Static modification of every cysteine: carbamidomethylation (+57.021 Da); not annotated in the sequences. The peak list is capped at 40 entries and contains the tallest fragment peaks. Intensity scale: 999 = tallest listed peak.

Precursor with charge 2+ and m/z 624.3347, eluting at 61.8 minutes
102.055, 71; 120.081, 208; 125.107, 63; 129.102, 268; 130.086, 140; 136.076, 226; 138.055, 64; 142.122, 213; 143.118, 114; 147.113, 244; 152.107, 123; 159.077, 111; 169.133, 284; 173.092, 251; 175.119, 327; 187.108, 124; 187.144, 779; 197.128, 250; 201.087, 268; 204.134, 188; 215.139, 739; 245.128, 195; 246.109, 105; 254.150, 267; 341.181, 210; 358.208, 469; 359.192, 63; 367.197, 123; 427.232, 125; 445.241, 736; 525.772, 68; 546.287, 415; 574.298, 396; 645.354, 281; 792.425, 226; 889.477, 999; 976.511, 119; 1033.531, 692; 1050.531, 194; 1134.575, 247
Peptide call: LTGSPFVTSPNK
Match confidence: 99%
Modifications: none
Chemical formula: C56H90N14O18
Mass error: -0.7 ppm
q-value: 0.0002
Observed mass: 1246.655 Da
Order not shown by the fragments: P10-N11
Annotated peaks:
| m/z | ion |
|---|---|
| 120.081 | immonium F |
| 129.102 | y1-H2O |
| 130.086 | y1-NH3 |
| 147.113 | y1 |
| 159.077 | int TG |
| 187.144 | a2 |
| 197.128 | b2-H2O |
| 215.139 | b2 |
| 245.128 | int PF |
| 246.109 | int TGS |
| 254.150 | b3-H2O |
| 341.181 | b4-H2O |
| 358.208 | y3 |
| 359.192 | b4 |
| 427.232 | y4-H2O |
| 445.241 | y4 |
| 546.287 | y5 |
| 645.354 | y6 |
| 792.425 | y7 |
| 889.477 | y8 |
| 976.511 | y9 |
| 1033.531 | y10 |
| 1134.575 | y11 |

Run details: Cleavage enzyme: trypsin. Data were collected on Q Exactive HF.